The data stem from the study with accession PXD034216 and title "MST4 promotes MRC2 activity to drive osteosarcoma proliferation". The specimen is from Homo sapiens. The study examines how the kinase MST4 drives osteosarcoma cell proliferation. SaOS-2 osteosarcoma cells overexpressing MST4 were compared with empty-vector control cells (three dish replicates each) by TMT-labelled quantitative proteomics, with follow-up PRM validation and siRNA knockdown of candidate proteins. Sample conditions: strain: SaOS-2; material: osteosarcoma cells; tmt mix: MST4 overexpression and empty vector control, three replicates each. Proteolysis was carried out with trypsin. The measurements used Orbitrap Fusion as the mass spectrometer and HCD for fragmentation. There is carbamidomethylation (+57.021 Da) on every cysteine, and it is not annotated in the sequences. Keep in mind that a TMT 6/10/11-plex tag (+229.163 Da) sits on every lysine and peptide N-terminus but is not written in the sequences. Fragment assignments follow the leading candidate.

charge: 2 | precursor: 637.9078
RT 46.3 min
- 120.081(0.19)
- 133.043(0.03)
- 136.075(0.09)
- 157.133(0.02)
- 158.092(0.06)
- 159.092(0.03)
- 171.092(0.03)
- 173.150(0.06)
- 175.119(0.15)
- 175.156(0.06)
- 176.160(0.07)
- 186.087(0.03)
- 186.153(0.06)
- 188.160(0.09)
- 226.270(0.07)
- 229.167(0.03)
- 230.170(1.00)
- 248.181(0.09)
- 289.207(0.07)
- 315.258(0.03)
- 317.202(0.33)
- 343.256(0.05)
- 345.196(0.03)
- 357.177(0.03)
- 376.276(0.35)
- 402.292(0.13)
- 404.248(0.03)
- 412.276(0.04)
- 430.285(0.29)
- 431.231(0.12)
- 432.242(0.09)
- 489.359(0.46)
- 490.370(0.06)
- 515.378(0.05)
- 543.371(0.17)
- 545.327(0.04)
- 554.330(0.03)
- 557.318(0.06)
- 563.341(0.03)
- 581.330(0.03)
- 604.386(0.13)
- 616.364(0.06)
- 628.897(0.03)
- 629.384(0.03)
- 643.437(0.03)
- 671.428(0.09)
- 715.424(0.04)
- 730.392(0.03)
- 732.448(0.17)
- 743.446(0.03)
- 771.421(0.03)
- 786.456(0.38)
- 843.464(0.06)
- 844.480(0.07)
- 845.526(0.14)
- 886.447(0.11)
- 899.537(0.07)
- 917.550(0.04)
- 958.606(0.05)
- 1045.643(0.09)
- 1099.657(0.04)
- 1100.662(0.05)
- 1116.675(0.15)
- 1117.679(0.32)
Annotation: [(376.28, "y(1)"), (489.36, "y(2)"), (604.39, "y(3)"), (732.45, "y(4)"), (845.53, "y(5)"), (958.61, "y(6)"), (317.20, "b(1)"), (430.29, "b(2)"), (543.37, "b(3)"), (671.43, "b(4)"), (786.46, "b(5)"), (899.54, "b(6)"), (715.42, "y(4)-NH3"), (412.28, "b(2)-H2O"), (289.21, "a(1)"), (402.29, "a(2)"), (515.38, "a(3)"), (643.44, "a(4)"), (628.90, "parent-H2O^2"), (357.18, "internal-IQD"), (230.17, "whole tag")]
Matches: {"SIIQDLK": 0.50, "SLLQDLK": 0.50}
Measured neutral mass: 1273.801 Da